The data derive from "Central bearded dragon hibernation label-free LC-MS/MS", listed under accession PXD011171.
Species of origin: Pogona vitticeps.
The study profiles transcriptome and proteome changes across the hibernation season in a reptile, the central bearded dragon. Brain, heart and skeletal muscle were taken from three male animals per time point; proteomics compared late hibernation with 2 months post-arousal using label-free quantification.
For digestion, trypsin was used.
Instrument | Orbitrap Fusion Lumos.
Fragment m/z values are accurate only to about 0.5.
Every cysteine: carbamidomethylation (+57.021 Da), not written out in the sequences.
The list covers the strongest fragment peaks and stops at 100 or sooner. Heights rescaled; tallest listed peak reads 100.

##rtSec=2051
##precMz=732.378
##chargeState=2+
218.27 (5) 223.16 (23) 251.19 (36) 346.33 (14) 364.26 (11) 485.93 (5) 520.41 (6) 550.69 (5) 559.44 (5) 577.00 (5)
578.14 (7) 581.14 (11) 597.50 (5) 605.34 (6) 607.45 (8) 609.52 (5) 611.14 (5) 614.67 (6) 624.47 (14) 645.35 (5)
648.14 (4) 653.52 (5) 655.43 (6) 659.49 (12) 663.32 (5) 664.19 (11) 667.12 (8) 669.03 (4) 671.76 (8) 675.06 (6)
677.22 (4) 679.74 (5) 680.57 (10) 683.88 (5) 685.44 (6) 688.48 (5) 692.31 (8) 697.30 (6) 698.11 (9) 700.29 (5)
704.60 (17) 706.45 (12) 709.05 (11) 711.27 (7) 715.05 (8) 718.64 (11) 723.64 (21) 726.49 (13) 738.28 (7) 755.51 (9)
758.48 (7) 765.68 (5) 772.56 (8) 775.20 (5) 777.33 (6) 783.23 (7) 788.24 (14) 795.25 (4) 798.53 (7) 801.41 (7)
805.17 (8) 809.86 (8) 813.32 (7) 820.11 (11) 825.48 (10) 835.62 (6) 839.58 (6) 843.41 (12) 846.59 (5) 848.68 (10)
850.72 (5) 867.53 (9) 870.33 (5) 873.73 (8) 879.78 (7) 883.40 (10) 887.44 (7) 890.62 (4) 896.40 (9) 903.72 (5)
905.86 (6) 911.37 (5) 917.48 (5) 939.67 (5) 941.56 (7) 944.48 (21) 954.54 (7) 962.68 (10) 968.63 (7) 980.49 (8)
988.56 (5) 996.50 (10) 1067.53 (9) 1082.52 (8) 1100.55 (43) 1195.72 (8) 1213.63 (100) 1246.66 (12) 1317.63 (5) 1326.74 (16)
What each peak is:
* 218.27 = y2+
* 605.34 = y5+
* 706.45 = y6+
* 843.41 = y7+
* 944.48 = y8+
* 1100.55 = y10+
* 1213.63 = y11+
* 1326.74 = y12+
* 251.19 = b2+
* 364.26 = b3+
* 520.41 = b5+
* 758.48 = b7+
* 988.56 = b9+
* 1246.66 = b11+
* 1317.63 = b12+
* 659.49 = b12++
* 825.48 = y7-H2O+
* 1082.52 = y10-H2O+
* 1195.72 = y11-H2O+
* 346.33 = b3-H2O+
* 223.16 = a2+
* 723.64 = precursor-H2O++
Best hit: HLIGVTHTEEEAK
Confidence: very strong
Modified residues: none | Formula: C63H102N18O22 | Calculated monoisotopic mass: 1462.7416 Da | Matched intensity: 41% | Cleavages seen: 10 of 12 | Protein match: Cytochrome c1, heme protein, mitochondrial (CYC1, A0ABM5GD50) | Position in protein: 120-132 | Residues the ladder does not order: G4-V5